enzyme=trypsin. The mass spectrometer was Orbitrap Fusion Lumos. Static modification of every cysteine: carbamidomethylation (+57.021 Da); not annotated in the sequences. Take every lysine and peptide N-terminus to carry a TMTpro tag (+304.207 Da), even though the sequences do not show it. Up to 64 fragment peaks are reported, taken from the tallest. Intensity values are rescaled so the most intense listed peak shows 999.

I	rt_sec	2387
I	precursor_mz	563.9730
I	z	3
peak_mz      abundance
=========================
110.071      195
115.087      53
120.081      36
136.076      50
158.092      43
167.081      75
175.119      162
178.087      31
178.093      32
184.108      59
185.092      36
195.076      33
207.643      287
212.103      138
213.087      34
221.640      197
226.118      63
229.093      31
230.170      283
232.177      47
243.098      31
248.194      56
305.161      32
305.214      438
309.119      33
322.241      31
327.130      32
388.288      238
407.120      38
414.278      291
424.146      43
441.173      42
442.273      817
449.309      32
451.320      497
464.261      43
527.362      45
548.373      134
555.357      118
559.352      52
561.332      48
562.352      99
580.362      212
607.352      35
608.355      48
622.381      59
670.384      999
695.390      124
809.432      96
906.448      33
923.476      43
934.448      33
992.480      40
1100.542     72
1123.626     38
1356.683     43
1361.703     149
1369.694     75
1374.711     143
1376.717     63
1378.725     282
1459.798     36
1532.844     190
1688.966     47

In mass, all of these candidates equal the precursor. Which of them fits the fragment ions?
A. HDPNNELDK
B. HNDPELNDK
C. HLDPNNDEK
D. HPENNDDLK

C = HLDPNNDEK. b and y ions matched: 3 for A, 3 for B, 9 for C and 3 for D.

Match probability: 0.99
Marked peaks:
- 110.071: immonium H
- 184.108: internal PN-CO
- 185.092: internal DP-CO
- 212.103: internal PN
- 213.087: internal DP
- 221.640: b1++
- 229.093: internal NN
- 305.214: intact tag
- 327.130: internal DPN
- 414.278: a1
- 441.173: internal DPNN
- 442.273: b1
- 451.320: y1
- 527.362: a2
- 555.357: b2
- 562.352: y2-H2O
- 580.362: y2
- 670.384: b3
- 695.390: y3
- 809.432: y4
- 906.448: y5-NH3
- 923.476: y5